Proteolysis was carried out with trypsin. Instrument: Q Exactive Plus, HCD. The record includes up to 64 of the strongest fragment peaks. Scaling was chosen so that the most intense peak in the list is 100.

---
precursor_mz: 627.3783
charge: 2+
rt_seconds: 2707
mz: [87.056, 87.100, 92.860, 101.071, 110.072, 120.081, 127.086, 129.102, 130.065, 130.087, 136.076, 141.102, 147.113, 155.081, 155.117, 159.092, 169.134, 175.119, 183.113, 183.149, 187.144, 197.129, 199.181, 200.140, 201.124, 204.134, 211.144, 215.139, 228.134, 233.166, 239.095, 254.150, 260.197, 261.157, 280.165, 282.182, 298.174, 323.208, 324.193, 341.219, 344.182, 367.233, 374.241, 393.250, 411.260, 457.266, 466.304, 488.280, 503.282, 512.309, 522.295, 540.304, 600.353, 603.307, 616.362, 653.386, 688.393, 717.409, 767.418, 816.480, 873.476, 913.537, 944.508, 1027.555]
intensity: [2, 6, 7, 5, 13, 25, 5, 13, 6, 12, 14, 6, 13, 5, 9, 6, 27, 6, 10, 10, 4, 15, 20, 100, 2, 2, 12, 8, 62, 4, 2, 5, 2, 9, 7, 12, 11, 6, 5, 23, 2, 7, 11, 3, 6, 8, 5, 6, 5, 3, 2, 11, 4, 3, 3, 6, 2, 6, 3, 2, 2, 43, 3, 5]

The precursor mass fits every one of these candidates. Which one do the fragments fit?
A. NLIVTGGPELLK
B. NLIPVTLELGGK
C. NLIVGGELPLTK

Answer: B (NLIPVTLELGGK). The matched b and y ions number 6 for A, 12 for B and 5 for C.

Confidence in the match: very strong, 99%
Fragment annotation:
200.140,a2
228.134,b2
913.537,y9
169.134,int(PV-CO)
341.219,b3
197.129,int(PV)
129.102,y1-H2O
147.113,y1
130.087,y1-NH3
211.144,int(IP)
540.304,int(PVTLE)
374.241,y4
298.174,int(PVT)
183.149,int(IP-CO)
183.113,int(VT-H2O)
261.157,y3
457.266,y9²⁺
215.139,int(TL)
280.165,int(PVT-H2O)
717.409,y7
323.208,b3-H2O
653.386,int(PVTLEL)
411.260,int(IPVT)
324.193,b3-NH3
503.282,y5
187.144,int(TL-CO)
616.362,y6
87.056,a1
201.124,int(VT)
204.134,y2
344.182,int(TLE)
816.480,y8